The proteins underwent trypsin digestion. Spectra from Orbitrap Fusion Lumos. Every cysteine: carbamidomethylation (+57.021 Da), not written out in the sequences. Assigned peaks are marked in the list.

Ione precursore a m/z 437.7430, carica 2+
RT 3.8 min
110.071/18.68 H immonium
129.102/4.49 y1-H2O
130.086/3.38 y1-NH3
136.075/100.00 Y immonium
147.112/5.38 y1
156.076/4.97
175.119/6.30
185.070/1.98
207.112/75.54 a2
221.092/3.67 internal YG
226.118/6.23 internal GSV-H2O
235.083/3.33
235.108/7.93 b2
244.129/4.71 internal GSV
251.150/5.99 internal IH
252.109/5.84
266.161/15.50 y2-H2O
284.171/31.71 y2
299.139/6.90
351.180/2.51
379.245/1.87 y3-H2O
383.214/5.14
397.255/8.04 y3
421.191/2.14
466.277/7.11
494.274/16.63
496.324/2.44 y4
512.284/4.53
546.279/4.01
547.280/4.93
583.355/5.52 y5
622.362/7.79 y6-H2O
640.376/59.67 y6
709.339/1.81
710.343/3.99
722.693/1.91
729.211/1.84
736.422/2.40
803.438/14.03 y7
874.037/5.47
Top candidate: AYGSVIHK - 0.99
Chemical formula: C40H63N11O11
Precursor error: +0.7 ppm
Backbone bonds with an ion: 7 of 7
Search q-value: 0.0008